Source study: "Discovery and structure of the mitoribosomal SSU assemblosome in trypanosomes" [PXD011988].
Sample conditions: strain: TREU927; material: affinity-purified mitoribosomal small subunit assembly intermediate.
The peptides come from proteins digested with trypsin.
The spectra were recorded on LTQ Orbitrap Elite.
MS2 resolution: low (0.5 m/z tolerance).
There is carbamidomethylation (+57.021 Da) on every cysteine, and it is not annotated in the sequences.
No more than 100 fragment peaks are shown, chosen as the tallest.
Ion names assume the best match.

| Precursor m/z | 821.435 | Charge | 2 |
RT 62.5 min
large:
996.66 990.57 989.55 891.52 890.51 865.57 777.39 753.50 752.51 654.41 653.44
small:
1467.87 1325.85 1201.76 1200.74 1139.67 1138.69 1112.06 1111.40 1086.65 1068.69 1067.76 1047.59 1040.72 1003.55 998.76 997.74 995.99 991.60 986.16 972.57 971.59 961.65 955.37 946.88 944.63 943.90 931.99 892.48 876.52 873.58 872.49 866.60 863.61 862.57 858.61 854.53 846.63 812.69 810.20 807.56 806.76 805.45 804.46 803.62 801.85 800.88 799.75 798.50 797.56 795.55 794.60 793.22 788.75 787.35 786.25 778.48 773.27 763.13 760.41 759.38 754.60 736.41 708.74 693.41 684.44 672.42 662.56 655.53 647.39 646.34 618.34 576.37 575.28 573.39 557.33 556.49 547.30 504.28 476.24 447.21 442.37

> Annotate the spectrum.
m/z 442.37: y4
m/z 653.44: y6
m/z 752.51: y7
m/z 865.57: y8
m/z 996.66: y9
m/z 1067.76: y10
m/z 1138.69: y11
m/z 793.22: y14++
m/z 504.28: b4
m/z 575.28: b5
m/z 646.34: b6
m/z 777.39: b7
m/z 890.51: b8
m/z 989.55: b9
m/z 759.38: b7-H2O
m/z 872.49: b8-H2O
m/z 971.59: b9-H2O
m/z 547.30: a5
m/z 618.34: a6
m/z 862.57: a8
m/z 961.65: a9
m/z 576.37: b5 isotope
m/z 647.39: b6 isotope
m/z 654.41: y6 isotope
m/z 753.50: y7 isotope
m/z 778.48: b7 isotope
m/z 866.60: y8 isotope
m/z 873.58: b8-H2O isotope
m/z 891.52: b8 isotope
m/z 972.57: b9-H2O isotope
m/z 990.57: b9 isotope
m/z 997.74: y9 isotope
m/z 1139.67: y11 isotope

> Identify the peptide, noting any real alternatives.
{"GPYWAAMLVPNPAVR": "99%"}

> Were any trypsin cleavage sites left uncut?
No.

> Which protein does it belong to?
3-beta hydroxysteroid dehydrogenase/isomerase domain-containing protein (Tb10.05.0070, Q388N6), residues 66 to 80.